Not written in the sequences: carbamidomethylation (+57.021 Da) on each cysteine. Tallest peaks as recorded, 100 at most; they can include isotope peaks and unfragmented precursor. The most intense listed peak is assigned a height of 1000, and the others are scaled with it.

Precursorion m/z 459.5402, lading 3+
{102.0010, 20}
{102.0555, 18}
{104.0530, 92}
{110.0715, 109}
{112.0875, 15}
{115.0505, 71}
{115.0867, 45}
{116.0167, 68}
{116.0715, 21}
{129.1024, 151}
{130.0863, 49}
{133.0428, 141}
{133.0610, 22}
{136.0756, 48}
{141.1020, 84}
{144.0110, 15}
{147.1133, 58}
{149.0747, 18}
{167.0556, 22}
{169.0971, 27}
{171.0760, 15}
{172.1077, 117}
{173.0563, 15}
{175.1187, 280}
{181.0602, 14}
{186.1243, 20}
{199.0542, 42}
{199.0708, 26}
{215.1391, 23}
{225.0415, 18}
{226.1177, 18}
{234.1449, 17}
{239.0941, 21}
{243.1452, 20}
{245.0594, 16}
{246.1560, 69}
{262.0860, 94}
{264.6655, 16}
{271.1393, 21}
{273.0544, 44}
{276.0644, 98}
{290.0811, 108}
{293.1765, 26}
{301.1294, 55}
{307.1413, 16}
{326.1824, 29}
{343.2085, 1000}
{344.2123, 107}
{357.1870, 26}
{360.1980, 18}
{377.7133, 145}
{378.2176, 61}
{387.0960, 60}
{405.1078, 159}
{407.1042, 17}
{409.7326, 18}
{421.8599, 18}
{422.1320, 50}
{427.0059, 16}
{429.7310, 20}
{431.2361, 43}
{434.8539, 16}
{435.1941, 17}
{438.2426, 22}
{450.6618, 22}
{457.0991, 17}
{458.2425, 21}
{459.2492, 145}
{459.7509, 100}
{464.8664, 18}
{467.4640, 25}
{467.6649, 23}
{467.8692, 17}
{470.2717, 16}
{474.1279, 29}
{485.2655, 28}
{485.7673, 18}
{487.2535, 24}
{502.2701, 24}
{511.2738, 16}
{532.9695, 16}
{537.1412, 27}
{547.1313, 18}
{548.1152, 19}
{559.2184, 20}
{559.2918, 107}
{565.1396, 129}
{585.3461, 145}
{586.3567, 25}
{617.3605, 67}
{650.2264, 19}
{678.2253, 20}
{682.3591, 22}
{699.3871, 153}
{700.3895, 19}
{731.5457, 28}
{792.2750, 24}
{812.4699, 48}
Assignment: CEDCLNK(gg)PAR (very high, 99%)
Formula: C53H89N19O20S2; Monoisotopic mass: 1375.5973 Da; Mass error: +1.1 ppm; Cleavages seen: 8 of 9; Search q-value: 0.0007; Organism: Mus musculus; Measured neutral mass: 1375.599 Da
Assigned peaks:
* 102.0555 = imm E
* 112.0875 = imm R-NH3
* 133.0428 = a1
* 141.1020 = internal-PA-CO
* 169.0971 = internal-PA
* 172.1077 = y3++
* 175.1187 = y1
* 246.1560 = y2
* 262.0860 = a2
* 276.0644 = internal-DC
* 290.0811 = b2
* 293.1765 = y4++
* 326.1824 = y3-NH3
* 343.2085 = y3
* 344.2123 = y3 isotope
* 357.1870 = internal-NK(gg)
* 387.0960 = b3-H2O
* 405.1078 = b3
* 470.2717 = internal-LNK(gg)
* 537.1412 = a4
* 547.1313 = b4-H2O
* 565.1396 = b4
* 585.3461 = y4
* 650.2264 = a5
* 678.2253 = b5
* 682.3591 = y5-NH3
* 699.3871 = y5
* 700.3895 = y5 isotope
* 812.4699 = y6

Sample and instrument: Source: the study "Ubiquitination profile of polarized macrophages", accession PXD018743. Species of origin: Mus musculus. Recorded for this sample: material: macrophages; treatment: lipopolysaccharide; extract: K-ε-GG ubiquitin remnant peptide enrichment. The protease used was trypsin. These are HCD spectra acquired on Q Exactive.